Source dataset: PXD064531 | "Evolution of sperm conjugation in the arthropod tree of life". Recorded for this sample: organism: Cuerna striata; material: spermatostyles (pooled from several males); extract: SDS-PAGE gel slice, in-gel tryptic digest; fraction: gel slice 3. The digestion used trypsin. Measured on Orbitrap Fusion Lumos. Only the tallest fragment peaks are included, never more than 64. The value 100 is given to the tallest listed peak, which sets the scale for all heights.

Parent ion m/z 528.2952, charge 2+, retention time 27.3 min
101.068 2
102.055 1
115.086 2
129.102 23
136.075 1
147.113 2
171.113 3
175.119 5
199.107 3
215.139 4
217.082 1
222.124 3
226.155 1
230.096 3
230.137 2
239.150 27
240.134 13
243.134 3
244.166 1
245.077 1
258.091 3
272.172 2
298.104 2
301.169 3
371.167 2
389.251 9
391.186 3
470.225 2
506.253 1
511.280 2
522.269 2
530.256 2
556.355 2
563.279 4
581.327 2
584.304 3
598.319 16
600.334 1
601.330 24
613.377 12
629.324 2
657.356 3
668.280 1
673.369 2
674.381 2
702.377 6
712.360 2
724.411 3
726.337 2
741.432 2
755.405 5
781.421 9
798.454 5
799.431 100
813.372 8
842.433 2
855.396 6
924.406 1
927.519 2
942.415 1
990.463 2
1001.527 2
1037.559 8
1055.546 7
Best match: QKPTPDTLR (near certain)
PTMs: none | Chemical formula: C45H78N14O15 | Matched intensity: 56% | Backbone bonds with an ion: 6 of 8 | Protein: MPN domain-containing protein (g.22232, A0A1B6G315) | Protein positions: 196-204 | Order not fixed by the main ion series: P5-D6, T7-L8
Peaks accounted for: int. PT-CO 171.113, y1 175.119, int. PT 199.107, int. TL 215.139, int. DT 217.082, int. KP 226.155, b2-H2O 239.150, b2-NH3 240.134, y5++ 301.169, y3 389.251, y5-NH3 584.304, y5 601.330, y6 702.377, y7-H2O 781.421, y7 799.431, y8 927.519